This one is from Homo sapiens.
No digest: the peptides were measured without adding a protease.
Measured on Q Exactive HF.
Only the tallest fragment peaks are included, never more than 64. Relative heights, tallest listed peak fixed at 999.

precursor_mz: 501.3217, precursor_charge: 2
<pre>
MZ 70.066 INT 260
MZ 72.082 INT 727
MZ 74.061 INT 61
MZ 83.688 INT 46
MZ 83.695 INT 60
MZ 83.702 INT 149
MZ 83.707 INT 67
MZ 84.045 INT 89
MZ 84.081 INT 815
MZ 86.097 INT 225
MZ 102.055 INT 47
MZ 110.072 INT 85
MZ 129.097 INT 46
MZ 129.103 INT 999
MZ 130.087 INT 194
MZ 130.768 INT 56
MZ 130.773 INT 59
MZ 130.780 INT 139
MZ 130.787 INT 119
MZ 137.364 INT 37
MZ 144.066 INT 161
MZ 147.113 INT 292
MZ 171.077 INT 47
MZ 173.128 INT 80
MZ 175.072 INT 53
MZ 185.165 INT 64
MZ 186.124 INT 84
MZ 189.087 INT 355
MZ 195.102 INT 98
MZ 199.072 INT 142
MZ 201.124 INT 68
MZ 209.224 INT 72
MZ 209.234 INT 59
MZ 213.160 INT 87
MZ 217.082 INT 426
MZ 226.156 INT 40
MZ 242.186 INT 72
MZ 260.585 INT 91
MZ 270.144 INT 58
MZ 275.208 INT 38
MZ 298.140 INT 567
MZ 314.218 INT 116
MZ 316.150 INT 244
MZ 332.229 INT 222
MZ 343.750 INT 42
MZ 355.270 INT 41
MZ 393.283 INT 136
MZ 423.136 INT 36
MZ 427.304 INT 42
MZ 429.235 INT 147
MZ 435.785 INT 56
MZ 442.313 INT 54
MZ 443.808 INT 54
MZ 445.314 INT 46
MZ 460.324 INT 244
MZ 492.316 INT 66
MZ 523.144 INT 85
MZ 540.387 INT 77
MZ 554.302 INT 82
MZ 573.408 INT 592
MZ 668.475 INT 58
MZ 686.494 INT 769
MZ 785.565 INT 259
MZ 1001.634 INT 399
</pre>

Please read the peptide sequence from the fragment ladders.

The neutral mass of the precursor (m/z 501.3217, 2+) is 1000.629 Da.

y series, C-terminal end first, starting from the mass of water plus a proton (19.018):
y1 147.113: +128.095 = K
y2 275.208: +128.095 = K
y3 332.229: +57.021 = G
y4 460.324: +128.095 = K
y5 573.408: +113.084 = L/I
y6 686.494: +113.086 = L/I
y7 785.565: +99.071 = V
Subtract the last y ion from the whole peptide (MH+): 216.07 = perhaps D + T, or E + S (order unknown)

With a proton (1.007) as the starting point, the b ladder from the N-terminus reads:
b2 217.082: +216.075 = perhaps C + L/I, or D + T, or E + S (order unknown)
b3 316.150: +99.068 = V
b4 429.235: +113.085 = L/I

From these steps alone: [gap 216.075]VLLKGKK. L = Leu or Ile.

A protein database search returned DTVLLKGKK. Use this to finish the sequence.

216.075 Da is DT, whose residues add up to 216.075.
The whole peptide comes to 1000.628 Da, against 1000.629 measured.

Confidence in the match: very strong
Interpreted peaks:
72.082,V immonium
74.061,T immonium
84.081,K-NH3 immonium
86.097,L/I immonium
129.103,y1-H2O+
130.087,y1-NH3+
147.113,y1+
173.128,TV-CO internal
185.165,VL-CO internal
186.124,KG internal
189.087,a2+
199.072,b2-H2O+
201.124,TV internal
213.160,VL internal
217.082,b2+
242.186,LK internal
275.208,y2+
298.140,b3-H2O+
314.218,y3-H2O+
316.150,b3+
332.229,y3+
343.750,y6++
355.270,LLK internal
393.283,y7++
427.304,LKGK internal
429.235,b4+
442.313,y4-H2O+
443.808,y8++
460.324,y4+
492.316,parent-H2O++
573.408,y5+
686.494,y6+
785.565,y7+
1001.634,parent+